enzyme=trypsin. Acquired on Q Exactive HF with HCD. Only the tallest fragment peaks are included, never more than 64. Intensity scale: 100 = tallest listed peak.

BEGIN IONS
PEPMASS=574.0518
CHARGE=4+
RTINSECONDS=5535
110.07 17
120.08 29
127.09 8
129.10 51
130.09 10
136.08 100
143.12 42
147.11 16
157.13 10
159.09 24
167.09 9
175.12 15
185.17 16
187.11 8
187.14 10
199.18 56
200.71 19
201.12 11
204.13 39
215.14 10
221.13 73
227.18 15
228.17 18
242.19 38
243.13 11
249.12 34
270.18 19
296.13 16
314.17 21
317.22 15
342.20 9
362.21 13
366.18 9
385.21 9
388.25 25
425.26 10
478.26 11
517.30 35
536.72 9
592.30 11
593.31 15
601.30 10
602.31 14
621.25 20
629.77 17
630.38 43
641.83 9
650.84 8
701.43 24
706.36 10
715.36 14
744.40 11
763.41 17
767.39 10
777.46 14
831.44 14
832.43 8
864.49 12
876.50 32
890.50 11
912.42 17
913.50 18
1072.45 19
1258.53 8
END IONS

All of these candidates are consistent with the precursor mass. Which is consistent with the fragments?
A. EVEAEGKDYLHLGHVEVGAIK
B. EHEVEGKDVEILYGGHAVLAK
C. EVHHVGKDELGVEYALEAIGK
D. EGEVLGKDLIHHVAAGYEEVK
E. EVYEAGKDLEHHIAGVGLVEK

Answer: C, EVHHVGKDELGVEYALEAIGK.

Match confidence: 99%
Peak identities: immonium H 110.07, y1-H2O 129.10, y1-NH3 130.09, immonium Y 136.08, y1 147.11, y2-NH3 187.11, a2 201.12, y2 204.13, int LGV 270.18, int ALE 314.17, y3 317.22, b3 366.18, b7-H2O^2+ 385.21, y4 388.25, y5 517.30, b11-H2O^2+ 592.30, b11^2+ 601.30, b5 602.31, y6 630.38, b12-H2O^2+ 641.83, b12^2+ 650.84, y7 701.43, b13-H2O^2+ 706.36, b13^2+ 715.36, y8 864.49